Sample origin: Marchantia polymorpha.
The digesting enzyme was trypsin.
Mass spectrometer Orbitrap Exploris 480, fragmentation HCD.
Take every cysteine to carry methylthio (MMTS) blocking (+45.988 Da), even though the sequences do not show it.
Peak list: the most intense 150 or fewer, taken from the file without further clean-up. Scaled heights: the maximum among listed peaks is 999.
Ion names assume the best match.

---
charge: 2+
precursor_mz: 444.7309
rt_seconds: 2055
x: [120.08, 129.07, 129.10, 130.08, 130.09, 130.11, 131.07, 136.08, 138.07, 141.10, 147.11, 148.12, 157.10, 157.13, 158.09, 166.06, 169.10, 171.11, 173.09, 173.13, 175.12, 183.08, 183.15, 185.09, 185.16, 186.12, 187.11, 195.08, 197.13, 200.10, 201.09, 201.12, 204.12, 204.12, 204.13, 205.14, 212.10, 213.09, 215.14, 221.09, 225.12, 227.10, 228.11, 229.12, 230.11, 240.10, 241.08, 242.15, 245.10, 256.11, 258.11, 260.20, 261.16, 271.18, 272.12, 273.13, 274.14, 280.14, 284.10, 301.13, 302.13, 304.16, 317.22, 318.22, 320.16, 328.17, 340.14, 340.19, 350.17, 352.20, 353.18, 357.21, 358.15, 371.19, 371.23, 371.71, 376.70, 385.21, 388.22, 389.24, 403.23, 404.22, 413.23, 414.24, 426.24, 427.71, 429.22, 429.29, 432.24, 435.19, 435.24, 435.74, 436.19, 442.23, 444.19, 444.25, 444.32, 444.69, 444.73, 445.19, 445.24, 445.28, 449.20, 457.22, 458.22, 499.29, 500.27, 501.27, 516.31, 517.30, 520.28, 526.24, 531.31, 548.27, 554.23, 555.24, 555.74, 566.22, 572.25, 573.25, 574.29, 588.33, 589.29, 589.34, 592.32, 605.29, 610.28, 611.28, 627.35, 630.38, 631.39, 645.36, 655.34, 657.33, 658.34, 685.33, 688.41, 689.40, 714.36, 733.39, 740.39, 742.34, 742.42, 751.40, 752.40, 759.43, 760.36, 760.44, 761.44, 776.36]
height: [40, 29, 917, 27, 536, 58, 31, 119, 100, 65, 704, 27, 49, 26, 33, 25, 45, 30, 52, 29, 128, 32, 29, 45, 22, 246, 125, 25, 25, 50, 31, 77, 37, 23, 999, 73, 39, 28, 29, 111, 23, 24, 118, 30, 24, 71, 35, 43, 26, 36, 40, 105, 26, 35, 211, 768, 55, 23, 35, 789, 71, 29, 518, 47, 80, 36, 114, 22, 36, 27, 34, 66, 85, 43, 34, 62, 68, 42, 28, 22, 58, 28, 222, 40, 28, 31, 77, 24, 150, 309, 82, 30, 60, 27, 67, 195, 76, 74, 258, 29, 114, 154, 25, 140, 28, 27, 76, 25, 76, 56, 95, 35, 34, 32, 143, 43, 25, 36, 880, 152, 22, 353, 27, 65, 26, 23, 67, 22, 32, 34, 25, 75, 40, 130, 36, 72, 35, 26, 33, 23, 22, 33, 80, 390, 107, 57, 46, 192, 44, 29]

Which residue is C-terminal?
Lysine, i.e. K.

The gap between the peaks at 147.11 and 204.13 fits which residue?
The step is 57.02; glycine (G) has residue mass 57.02 and matches it.

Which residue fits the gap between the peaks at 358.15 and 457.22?
The peaks are 99.07 apart, matching valine (V) with residue mass 99.07.

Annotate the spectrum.
204.13 is y2, 129.10 is y1-H2O, 572.25 is b5, 301.13 is b2, 273.13 is a2, 147.11 is y1, 130.09 is y1-NH3, 317.22 is y3, 751.40 is y7, 588.33 is y6, 435.19 is int YGVD, 444.73 is parent^2, 186.12 is y2-H2O, 272.12 is int GVD, 573.25 is b5 M+1, 432.24 is y4, 554.23 is b5-H2O, 457.22 is b4, 657.33 is a6, 187.11 is y2-NH3, 136.08 is imm. Y, 445.24 is parent^2 M+1, 340.14 is b3-H2O, 221.09 is int YG, 752.40 is y7 M+1, 358.15 is b3, 320.16 is int YGV, 429.22 is a4, 201.12 is int DI-CO, 205.14 is y2 M+1, 685.33 is b6, 302.13 is b2 M+1, 589.34 is y6 M+1, 436.19 is int YGVD M+1, 130.11 is y1-H2O M+1, 274.14 is a2 M+1, 157.10 is int GV, 318.22 is y3 M+1, 555.24 is b5-H2O M+1, 385.21 is int GVDI, 414.24 is y4-H2O, 658.34 is a6 M+1, 531.31 is y5, 229.12 is int DI, 171.11 is int IG, 458.22 is b4 M+1, 148.12 is y1 M+1, 733.39 is y7-H2O

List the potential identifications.
HYGVDIGK
ID confidence: 99%